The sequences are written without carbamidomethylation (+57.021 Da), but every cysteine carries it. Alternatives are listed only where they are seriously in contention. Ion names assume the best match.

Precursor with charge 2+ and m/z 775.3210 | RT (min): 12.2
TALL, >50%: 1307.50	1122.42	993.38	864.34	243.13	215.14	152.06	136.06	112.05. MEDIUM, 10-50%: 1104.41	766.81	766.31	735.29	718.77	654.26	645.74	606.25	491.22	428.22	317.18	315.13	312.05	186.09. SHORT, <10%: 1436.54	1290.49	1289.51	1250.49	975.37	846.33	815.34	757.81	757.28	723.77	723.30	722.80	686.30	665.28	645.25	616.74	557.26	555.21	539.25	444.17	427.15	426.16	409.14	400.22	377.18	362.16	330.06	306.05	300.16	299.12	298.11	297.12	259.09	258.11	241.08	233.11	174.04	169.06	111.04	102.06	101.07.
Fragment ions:
101.07,imm Q
102.06,imm E
186.09,GQ internal
215.14,a2
241.08,EE-H2O internal
243.13,b2
258.11,QE internal
259.09,EE internal
297.12,EGQ-H2O internal
300.16,b3
315.13,EGQ internal
377.18,y3
444.17,EGQE internal
491.22,y4
539.25,b5-H2O
557.26,b5
606.25,y5
616.74,y10-H2O++
645.25,y11-H2O++
645.74,y11-NH3++
654.26,y11++
665.28,b11++
686.30,b6
718.77,y12++
722.80,b12++
723.30,b12++ 13C
735.29,y6
766.31,prec-H2O++
766.81,prec-NH3++
815.34,b7
846.33,y7-H2O
864.34,y7
975.37,y8-H2O
993.38,y8
1104.41,y9-H2O
1122.42,y9
1250.49,y10
1290.49,y11-NH3
1307.50,y11
1436.54,y12
Assignment: LEGQEEEEDNRDS [high]
Backbone bonds with an ion: 12 of 12; Neutral mass: 1548.627 Da

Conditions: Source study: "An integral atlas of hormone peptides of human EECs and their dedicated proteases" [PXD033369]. The sample was obtained from Homo sapiens. Sample details: genotype: PCSK2 knockout. Proteolysis: trypsin. Instrument of acquisition: Orbitrap Exploris 480.